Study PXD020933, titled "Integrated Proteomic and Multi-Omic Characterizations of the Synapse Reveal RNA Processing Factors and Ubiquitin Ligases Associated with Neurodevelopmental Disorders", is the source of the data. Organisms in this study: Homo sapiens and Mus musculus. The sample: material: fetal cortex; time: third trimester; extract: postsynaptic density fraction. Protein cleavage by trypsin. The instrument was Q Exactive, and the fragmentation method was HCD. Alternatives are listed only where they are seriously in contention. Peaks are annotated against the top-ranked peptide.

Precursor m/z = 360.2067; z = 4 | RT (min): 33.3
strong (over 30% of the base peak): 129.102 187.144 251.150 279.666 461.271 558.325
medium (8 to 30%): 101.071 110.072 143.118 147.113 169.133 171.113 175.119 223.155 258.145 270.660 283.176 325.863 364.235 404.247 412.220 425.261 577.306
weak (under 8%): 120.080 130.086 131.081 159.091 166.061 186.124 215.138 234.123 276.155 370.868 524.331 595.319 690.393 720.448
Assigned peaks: 110.072 [H immonium], 129.102 [y1-H2O], 130.086 [y1-NH3], 143.118 [internal LG-CO], 147.113 [y1], 171.113 [internal LG], 186.124 [internal GK], 187.144 [a2], 215.138 [b2], 223.155 [internal LH-CO], 251.150 [internal LH], 258.145 [y2-H2O], 270.660 [y5-H2O^2+], 276.155 [y2], 279.666 [y5^2+], 283.176 [internal PGK], 364.235 [internal LLH], 370.868 [y11^3+], 404.247 [y3], 412.220 [internal PGKE], 461.271 [y4], 558.325 [y5]
Candidate: TLLHLGSSAPGKEK
Conf.: firm, 99%
Mods: none
Formula: C63H108N18O20
Monoisotopic mass: 1436.7987 Da
Precursor error: -0.7 ppm
Intensity explained: 79%
Backbone bonds with an ion: 7 of 13
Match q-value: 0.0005
Source protein: Centrosomal protein of 170 kDa (CEP170, Q5SW79)
Precursor neutral mass: 1436.798 Da
Stretches of unproven order: T1-L2, H4-A9